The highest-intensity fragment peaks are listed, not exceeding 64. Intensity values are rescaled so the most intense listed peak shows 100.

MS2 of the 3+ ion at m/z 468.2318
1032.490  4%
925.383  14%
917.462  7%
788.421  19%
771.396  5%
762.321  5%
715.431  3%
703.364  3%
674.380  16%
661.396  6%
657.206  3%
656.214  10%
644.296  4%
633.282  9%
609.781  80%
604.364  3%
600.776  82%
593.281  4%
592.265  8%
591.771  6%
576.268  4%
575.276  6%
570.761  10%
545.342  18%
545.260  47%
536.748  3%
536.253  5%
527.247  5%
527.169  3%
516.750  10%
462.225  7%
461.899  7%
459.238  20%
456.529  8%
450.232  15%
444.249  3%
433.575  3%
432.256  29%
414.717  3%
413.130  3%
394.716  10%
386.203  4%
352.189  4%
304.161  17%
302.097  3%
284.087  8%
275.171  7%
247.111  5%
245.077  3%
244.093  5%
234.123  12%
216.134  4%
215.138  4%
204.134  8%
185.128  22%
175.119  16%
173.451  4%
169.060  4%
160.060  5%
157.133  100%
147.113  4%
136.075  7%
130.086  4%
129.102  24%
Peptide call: AIEGDENEIKER
Reliability: 0.99
Formula: C57H95N17O24
Error: -0.0 ppm
Matched intensity: 71%
Bonds covered: 10 of 11
Precursor neutral mass: 1401.674 Da
Order not fixed by the main ion series: A1-I2
Ion assignments: [(157.133, "a(2)"), (175.119, "y(1)"), (185.128, "b(2)"), (244.093, "internal-EN"), (245.077, "internal-DE"), (284.087, "internal-EGD-H2O"), (302.097, "internal-EGD"), (304.161, "y(2)"), (386.203, "y(6)-NH3^2"), (394.716, "y(6)^2"), (432.256, "y(3)"), (450.232, "y(7)-H2O^2"), (459.238, "y(7)^2"), (462.225, "precursor-H2O^3"), (516.750, "y(8)^2"), (536.253, "y(9)-H2O^2"), (536.748, "y(9)-NH3^2"), (545.260, "y(9)^2"), (545.342, "y(4)"), (600.776, "y(10)-H2O^2"), (609.781, "y(10)^2"), (674.380, "y(5)"), (771.396, "y(6)-NH3"), (788.421, "y(6)"), (917.462, "y(7)"), (1032.490, "y(8)")]

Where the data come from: Study of urolithin metabolism by gut Enterocloster species. Cultures of E. asparagiformis, E. citroniae and E. pacaense were treated with urolithin M6 or DMSO vehicle, and untargeted proteomics was used to find proteins induced by the urolithin, leading to a 10-hydroxy urolithin dehydroxylase operon (uxd). Recorded for this sample: material: cell lysate; treatment: vehicle (DMSO); time: 4 h. The peptides result from digestion with trypsin. The mass spectrometer was Orbitrap Fusion.